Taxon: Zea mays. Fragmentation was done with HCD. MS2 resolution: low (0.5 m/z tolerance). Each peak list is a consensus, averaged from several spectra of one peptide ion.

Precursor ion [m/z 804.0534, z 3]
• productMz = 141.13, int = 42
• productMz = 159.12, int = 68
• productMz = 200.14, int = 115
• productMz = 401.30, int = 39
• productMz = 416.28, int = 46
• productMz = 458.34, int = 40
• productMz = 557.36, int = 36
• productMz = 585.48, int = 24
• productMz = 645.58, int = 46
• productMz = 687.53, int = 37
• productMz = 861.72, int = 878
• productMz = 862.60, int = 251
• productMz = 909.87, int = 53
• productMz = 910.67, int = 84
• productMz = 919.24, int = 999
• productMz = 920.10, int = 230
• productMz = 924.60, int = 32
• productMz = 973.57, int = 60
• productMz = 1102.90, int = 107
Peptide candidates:
#1 AAGM[Oxidation]NLDGVEFLWSSEEINRR (prob. 90%)
PTMs: oxidation on M4; Formula: C103H160N30O35S; Monoisotopic mass: 2409.1383 Da; Intensity explained: 72%
Interpreted peaks: 687.53 [y5], 645.58 [y10(2+)], 861.72 [y14(2+)], 919.24 [y15(2+)], 200.14 [b3], 973.57 [y8-NH3], 909.87 [y15-H2O(2+)], 557.36 [b6-NH3], 159.12 [imm W]